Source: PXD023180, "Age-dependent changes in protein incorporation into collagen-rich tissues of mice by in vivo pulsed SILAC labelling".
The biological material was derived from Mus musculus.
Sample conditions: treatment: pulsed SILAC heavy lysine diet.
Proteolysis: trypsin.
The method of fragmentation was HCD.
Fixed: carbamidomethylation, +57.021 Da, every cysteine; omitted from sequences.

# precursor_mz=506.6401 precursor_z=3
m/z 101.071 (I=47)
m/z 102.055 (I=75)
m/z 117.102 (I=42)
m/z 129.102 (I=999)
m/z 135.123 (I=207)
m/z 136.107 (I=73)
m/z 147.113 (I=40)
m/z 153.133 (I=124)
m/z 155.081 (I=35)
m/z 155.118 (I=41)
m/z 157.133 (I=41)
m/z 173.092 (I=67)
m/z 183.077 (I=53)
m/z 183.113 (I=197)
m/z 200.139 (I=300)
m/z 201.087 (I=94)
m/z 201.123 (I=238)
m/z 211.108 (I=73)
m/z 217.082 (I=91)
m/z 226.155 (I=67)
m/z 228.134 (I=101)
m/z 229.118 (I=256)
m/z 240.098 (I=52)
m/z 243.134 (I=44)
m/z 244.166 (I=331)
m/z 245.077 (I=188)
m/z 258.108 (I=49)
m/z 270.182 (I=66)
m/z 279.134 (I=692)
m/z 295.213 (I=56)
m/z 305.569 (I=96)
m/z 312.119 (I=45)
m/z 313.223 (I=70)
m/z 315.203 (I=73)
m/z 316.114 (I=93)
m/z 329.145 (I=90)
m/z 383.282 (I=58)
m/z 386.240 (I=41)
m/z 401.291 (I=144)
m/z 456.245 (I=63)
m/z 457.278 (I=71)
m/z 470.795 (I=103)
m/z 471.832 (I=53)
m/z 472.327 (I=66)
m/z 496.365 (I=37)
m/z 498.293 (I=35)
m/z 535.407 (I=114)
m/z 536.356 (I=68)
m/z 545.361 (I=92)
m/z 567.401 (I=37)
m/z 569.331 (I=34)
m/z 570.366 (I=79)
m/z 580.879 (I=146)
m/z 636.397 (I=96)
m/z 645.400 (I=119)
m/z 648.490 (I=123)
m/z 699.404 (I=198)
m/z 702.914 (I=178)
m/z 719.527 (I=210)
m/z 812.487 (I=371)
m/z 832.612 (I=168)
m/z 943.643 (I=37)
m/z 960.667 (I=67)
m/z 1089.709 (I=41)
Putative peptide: LDEAEQLALK[+6.0201]GGK[+6.0201]K[+6.0201]
Confidence in the match: about even, 50%
Competing matches: LDEAEQIALK[+6.0201]GGK[+6.0201]K[+6.0201], about even, 50%
The I/L forms fit the peaks equally well.
Interpreted peaks for the first candidate: y1 +K[+6.0201] (153.133), y4 +GGK[+6.0201] (401.291), y5 +K[+6.0201] (535.407), y6 +L (648.490), y7 +A (719.527), y8 +L (832.612), y9 +Q (960.667), y10 +E (1089.709), y10^2 (545.361), y11^2 +A (580.879), y12^2 +E (645.400), y13^2 +D (702.914), b2 +LD (229.118), y1-H2O (135.123), y1-NH3 (136.107), y4-H2O (383.282), y9-NH3 (943.643), y9-NH3^2 (472.327), y10-H2O^2 (536.356), y12-H2O^2 (636.397), b2-H2O (211.108), a2 (201.123), internal DEA (316.114), internal AEQ (329.145), Q immonium (101.071), E immonium (102.055)